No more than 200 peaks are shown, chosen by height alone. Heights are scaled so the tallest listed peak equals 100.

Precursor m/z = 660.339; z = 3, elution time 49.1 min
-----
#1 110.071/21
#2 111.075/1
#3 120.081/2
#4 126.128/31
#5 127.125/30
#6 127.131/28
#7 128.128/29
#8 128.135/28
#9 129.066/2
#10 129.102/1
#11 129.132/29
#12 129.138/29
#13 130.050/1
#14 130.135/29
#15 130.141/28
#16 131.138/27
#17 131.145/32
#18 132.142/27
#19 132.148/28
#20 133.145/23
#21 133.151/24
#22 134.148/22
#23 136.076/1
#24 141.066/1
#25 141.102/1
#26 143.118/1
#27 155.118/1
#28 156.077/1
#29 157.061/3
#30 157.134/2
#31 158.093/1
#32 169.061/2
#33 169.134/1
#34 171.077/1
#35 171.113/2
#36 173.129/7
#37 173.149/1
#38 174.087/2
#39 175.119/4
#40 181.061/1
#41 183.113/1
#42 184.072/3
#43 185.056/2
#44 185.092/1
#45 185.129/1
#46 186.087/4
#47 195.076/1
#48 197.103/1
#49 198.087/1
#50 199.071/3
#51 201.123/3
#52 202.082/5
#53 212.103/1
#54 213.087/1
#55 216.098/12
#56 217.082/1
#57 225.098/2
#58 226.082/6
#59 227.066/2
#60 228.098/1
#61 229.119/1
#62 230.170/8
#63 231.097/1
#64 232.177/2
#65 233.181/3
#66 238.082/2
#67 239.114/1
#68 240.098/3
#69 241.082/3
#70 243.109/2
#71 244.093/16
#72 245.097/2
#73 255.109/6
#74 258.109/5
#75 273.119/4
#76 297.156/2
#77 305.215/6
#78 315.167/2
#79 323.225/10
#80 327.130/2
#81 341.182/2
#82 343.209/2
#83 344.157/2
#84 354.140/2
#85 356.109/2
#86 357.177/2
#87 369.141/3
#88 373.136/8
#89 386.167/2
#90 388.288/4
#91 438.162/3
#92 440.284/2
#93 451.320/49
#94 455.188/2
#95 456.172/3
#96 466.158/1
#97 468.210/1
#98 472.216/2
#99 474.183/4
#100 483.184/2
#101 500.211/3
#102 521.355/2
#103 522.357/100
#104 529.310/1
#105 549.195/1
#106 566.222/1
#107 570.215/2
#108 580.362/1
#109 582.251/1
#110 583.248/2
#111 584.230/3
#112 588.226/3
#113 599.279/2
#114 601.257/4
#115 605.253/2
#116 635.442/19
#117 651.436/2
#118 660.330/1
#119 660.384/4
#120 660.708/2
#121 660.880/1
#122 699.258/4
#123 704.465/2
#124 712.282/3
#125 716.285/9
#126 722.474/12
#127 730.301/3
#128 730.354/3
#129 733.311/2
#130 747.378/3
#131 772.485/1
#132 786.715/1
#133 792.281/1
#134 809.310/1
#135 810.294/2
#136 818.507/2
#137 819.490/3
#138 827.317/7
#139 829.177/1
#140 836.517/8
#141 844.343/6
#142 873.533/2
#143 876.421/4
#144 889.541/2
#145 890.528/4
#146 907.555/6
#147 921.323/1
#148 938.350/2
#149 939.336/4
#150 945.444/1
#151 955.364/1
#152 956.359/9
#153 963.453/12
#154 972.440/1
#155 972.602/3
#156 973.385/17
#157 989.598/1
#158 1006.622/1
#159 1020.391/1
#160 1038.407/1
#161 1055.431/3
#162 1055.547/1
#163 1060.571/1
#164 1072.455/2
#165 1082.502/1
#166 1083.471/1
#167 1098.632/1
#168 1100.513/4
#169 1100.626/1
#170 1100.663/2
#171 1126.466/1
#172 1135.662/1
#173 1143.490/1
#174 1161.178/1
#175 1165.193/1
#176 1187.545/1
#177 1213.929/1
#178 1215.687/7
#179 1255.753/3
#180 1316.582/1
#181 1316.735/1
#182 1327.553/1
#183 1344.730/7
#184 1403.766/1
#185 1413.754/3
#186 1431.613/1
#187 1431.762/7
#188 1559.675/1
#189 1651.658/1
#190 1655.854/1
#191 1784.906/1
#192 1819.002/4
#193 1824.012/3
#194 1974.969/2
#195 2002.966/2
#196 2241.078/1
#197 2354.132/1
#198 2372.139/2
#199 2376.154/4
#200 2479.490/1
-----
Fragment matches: 126.13 -> reporter, 127.13 -> reporter, 127.13 -> reporter, 128.13 -> reporter, 128.14 -> reporter, 129.13 -> reporter, 129.14 -> reporter, 130.14 -> reporter, 130.14 -> reporter, 131.14 -> reporter, 131.15 -> reporter, 132.14 -> reporter, 132.15 -> reporter, 133.15 -> reporter, 133.15 -> reporter, 134.15 -> reporter, 143.12 -> internal VA-CO, 157.13 -> internal LA-CO, 158.09 -> internal AN-CO, 171.11 -> internal VA, 173.13 -> internal SL-CO, 174.09 -> internal NS-CO, 183.11 -> internal SL-H2O, 184.07 -> internal NS-H2O, 185.13 -> internal LA, 186.09 -> internal AN, 201.12 -> internal SL, 202.08 -> internal NS, 213.09 -> internal ET-H2O, 216.10 -> a2, 226.08 -> b2-H2O, 227.07 -> b2-NH3, 229.12 -> internal EV, 231.10 -> internal ET, 240.10 -> internal QE-H2O, 243.11 -> internal NQ, 244.09 -> b2, 245.10 -> b2 M+1, 255.11 -> internal ANS-H2O, 258.11 -> internal QE, 273.12 -> internal ANS, 297.16 -> internal NSL-H2O, 305.22 -> cleaved tag, 315.17 -> internal NSL, 344.16 -> internal TNQ, 356.11 -> b3-NH3, 357.18 -> internal QEV, 373.14 -> b3, 386.17 -> internal QQE, 451.32 -> y1, 456.17 -> b4-H2O, 472.22 -> internal TNQQ, 474.18 -> b4, 500.21 -> internal NQQE, 522.36 -> y2, 570.22 -> b5-H2O, 588.23 -> b5, 635.44 -> y3, 699.26 -> b6-NH3, 704.47 -> y4-H2O, 716.29 -> b6, 722.47 -> y4, 818.51 -> y5-H2O, 819.49 -> y5-NH3, 827.32 -> b7-NH3, 836.52 -> y5, 844.34 -> b7, 889.54 -> y6-H2O, 890.53 -> y6-NH3, 907.56 -> y6, 956.36 -> b8-NH3, 973.39 -> b8, 989.60 -> y7-NH3, 1006.62 -> y7, 1055.43 -> b9-NH3, 1072.46 -> b9, 1126.47 -> b10-NH3, 1135.66 -> y8, 1143.49 -> b10
Peptide matches:
1. NEETNQQEVANSLAK(+304.21) - 99%
Bonds covered: 13 of 14 | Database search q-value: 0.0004 | Protein match: DnaJ heat shock protein family (Hsp40) member C13 (Dnajc13, A0A8I6AFJ7) | Species: Rattus norvegicus

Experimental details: Biological source: Rattus norvegicus. Digest: trypsin. Spectrometer: Q Exactive HF.